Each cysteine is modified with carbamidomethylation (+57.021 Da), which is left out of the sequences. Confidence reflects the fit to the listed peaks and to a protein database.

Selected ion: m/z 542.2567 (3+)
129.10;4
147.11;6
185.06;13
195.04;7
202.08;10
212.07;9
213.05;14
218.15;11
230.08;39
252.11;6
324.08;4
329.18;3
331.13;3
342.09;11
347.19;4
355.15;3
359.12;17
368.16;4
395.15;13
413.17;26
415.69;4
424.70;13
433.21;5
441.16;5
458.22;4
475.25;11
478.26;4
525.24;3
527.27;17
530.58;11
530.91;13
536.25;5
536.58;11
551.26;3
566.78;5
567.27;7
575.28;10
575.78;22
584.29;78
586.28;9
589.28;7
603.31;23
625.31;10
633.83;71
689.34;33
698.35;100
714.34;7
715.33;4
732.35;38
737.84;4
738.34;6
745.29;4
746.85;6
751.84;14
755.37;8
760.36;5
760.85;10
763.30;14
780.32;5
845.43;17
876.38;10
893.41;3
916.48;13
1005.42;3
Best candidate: DNEVNHALEQQEAK (0.99)
Modified residues: none; Formula: C66H105N21O27; Precursor mass error: -0.4 ppm; Measured neutral mass: 1623.748 Da; Residues whose order the peaks leave open: none
Identified fragments: 698.35 [y12++], 584.29 [y10++], 633.83 [y11++], 230.08 [b2], 732.35 [y6], 689.34 [y12-H2O++], 603.31 [y5], 575.78 [y10-NH3++], 845.43 [y7], 527.27 [y9++], 359.12 [b3], 213.05 [b2-NH3], 763.30 [b7-NH3], 916.48 [y8], 218.15 [y2], 475.25 [y4], 536.58 [prec-NH3+++], 342.09 [b3-NH3], 625.31 [y11-NH3++], 575.28 [y10-H2O++], 876.38 [b8-NH3], 202.08 [a2], 212.07 [b2-H2O], 586.28 [y5-NH3], 755.37 [y13++], 714.34 [y6-H2O], 746.85 [y13-NH3++], 147.11 [y1], 252.11 [internal-NH], 441.16 [b4-NH3], 536.25 [prec-H2O+++], 347.19 [y3], 129.10 [y1-H2O], 458.22 [y4-NH3], 329.18 [y3-H2O], 1005.42 [b9-NH3], 893.41 [b8], 355.15 [b6++], 331.13 [a3]

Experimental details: Sample details: run type: standard. The data were collected using HCD fragmentation. These are synthetic peptides, not a digest.